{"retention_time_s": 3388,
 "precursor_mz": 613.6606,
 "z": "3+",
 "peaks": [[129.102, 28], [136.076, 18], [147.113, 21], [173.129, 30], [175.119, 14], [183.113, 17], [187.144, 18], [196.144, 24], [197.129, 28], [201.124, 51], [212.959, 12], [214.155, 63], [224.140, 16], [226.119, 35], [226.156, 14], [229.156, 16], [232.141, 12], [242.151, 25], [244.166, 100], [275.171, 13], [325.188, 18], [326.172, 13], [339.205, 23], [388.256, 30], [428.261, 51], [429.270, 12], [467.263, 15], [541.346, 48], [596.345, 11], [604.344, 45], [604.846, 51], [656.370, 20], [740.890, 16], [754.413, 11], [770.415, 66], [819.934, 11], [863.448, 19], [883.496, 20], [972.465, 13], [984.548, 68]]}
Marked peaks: 147.113 -> y1 | 244.166 -> y2 | 740.890 -> y13++ | 819.934 -> y15++ | 863.448 -> y16++ | 201.124 -> b2 | 129.102 -> y1-H2O | 226.156 -> y2-H2O | 183.113 -> b2-H2O | 173.129 -> a2
Candidate: ISASPQHLTAFEEAIPK 90%
Modifications: none
Elemental formula: C83H131N21O26
Theoretical neutral mass: 1837.9574 Da
Precursor error: +1.4 ppm
Matched intensity: 28%
Bonds covered: 5 of 16
From protein: Aspartyl aminopeptidase (DNPEP, Q2HJH1)
Location: 319-335
Taxon: Bos taurus
Order not shown by the fragments: A3-S4, P5-I15

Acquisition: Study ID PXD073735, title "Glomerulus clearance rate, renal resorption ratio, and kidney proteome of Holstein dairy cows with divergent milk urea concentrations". Material from Bos taurus was analysed. Sample conditions: strain: German Holstein; material: kidney cortex and medulla; medium: total mixed ration, 15% crude protein. The proteins were cleaved with trypsin. What were the spectra measured on? Q Exactive HF.